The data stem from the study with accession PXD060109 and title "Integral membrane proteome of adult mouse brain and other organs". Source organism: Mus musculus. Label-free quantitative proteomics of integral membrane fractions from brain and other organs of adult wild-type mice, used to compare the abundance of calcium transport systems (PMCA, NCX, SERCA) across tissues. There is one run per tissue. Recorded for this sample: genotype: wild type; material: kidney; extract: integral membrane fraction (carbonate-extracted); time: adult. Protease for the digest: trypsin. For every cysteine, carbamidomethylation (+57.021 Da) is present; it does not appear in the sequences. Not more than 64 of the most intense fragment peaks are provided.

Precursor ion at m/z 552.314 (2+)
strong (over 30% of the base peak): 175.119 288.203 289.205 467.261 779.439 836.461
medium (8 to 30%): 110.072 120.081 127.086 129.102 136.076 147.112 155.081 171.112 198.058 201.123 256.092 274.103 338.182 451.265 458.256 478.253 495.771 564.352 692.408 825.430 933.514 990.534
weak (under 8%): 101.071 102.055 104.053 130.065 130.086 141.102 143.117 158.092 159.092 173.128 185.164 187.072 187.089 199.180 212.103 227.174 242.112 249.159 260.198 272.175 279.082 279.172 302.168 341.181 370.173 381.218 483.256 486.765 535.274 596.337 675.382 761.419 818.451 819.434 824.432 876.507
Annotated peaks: y1 (175.119); y2 (338.182); y3 (451.265); y4 (564.352); y5 (692.408); y6 (779.439); y7 (836.461); y8 (933.514); y8²⁺ (467.261); y9 (990.534); y9²⁺ (495.771); b2 (171.112); y1-NH3 (158.092); y5-NH3 (675.382); y6-H2O²⁺ (381.218); y7-H2O (818.451); y7-NH3 (819.434); y8-H2O²⁺ (458.256); y9-H2O²⁺ (486.765); a2 (143.117); internal-GP-CO (127.086); internal-GP (155.081); internal-LL-CO (199.180); internal-GPG (212.103); internal-LL (227.174); internal-PGS (242.112); internal-PGSQ (370.173); internal-PGSQL (483.256); internal-PGSQLL (596.337); Imm-Q (101.071); Imm-Y (136.076)
Proposed sequence: LGPGSQLLYR
Chance of being right: 0.99
Could also be: -
PTMs: none | Calculated monoisotopic mass: 1102.6135 Da | Share of listed intensity explained: 64% | Bond coverage: 9 of 9 | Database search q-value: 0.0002